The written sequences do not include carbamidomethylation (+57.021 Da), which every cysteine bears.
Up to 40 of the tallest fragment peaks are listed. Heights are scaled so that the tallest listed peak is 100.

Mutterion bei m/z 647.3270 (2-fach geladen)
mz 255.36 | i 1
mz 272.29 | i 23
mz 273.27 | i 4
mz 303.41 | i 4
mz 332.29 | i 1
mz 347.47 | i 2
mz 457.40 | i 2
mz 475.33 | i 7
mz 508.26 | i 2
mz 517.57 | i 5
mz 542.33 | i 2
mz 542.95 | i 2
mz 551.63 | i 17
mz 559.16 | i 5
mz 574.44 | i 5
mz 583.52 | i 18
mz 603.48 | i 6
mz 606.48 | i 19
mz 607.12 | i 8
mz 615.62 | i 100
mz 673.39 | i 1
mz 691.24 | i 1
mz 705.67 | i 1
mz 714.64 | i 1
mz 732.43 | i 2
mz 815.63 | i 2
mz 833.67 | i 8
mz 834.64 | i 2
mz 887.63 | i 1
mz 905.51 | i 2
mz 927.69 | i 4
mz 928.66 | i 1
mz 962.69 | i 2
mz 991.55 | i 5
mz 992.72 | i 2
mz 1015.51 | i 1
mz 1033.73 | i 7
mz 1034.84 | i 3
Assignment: LM(ox)AETEKGDRK (0.99)
Modified residues: oxidation on M2; Elemental formula: C52H92N16O20S; Theoretical neutral mass: 1292.6395 Da; Organism: Bacillus subtilis; Measured neutral mass: 1292.639 Da
Identified fragments: 303.41: y2+, 475.33: y4+, 603.48: y5+, 732.43: y6+, 833.67: y7+, 1033.73: y9+, 517.57: y9++, 991.55: b9+, 574.44: b10++, 457.40: y4-H2O+, 834.64: y7+ isotope, 992.72: b9+ isotope, 1034.84: y9+ isotope

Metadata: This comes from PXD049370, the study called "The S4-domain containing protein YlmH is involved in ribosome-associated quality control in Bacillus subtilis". The sample was prepared from Bacillus subtilis subsp. subtilis str. 168. Sample conditions: strain: 168; material: cells; medium: LB; extract: anti-FLAG affinity pull-down, in-gel tryptic digest. Proteolytic enzyme: trypsin. The instrument was Q Exactive Plus. Expect fragment mass errors of up to 0.5 m/z.